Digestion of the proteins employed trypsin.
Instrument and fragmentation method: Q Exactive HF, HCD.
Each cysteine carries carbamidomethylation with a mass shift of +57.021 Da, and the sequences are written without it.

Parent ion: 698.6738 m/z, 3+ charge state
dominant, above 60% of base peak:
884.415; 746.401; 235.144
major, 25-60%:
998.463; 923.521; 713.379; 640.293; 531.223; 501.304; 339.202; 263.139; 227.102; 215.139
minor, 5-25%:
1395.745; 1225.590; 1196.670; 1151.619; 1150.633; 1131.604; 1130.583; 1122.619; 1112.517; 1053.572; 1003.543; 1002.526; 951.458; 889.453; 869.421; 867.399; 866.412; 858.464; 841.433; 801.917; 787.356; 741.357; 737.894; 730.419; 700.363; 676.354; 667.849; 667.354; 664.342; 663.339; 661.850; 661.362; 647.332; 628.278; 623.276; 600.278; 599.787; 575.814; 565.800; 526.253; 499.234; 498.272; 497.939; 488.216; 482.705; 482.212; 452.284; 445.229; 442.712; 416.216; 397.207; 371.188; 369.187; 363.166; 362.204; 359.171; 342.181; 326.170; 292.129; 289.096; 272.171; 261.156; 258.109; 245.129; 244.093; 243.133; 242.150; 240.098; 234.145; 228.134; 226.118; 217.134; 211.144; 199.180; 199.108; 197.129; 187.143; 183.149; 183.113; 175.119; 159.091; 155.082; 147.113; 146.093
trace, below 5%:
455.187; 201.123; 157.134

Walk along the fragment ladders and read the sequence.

The precursor at m/z 698.6738, charge 3+, has a neutral mass of 2093.000 Da.

y series, C-terminal residue first, counted from water plus a proton (19.018):
y1 147.113: +128.095 = K
y2 234.145: +87.032 = S
y3 397.207: +163.062 = Y
y4 526.253: +129.046 = E
y5 640.293: +114.040 = N
y6 787.356: +147.063 = F
y7 884.415: +97.059 = P
y8 998.463: +114.048 = N
y9 1112.517: +114.054 = N
y10 1225.590: +113.073 = L/I
Last y -> MH+ (whole peptide): 868.42 = a gap that this step does not resolve

The b-ion series, read from the N-terminus, with a start of 1.007 (one proton):
b2 243.133: +242.126 = a gap that fits E + L/I, or K + N (order open)
b3 371.188: +128.055 = Q
b4 531.223: +160.035 = C(+57.02)
b5 628.278: +97.055 = P
b6 741.357: +113.079 = L/I
b7 869.421: +128.064 = Q

Result: {242.126}QCPLQLNNPFNEYSK, incomplete where a mass is shown. Read L as L or I.

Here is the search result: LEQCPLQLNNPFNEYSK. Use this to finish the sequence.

LE weighs 242.127, for the gap of 242.126.
Its calculated mass is 2092.989 Da, and the precursor gives 2093.000.

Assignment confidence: 99%
Annotated peaks: y1 147.113, y3^2 199.108, a2 215.139, y2 234.145, b2 243.133, int PLQ 339.202, int NPF 359.171, b3 371.188, y3 397.207, y7^2 442.712, int PLQL 452.284, int PFNE 488.216, int QCPL 499.234, y4 526.253, b4 531.223, a5 600.278, y5-NH3 623.276, b5 628.278, y5 640.293, b6 741.357, y6 787.356, y7-H2O 866.412, y7-NH3 867.399, b7 869.421, y7 884.415, y8 998.463, y9 1112.517, y10 1225.590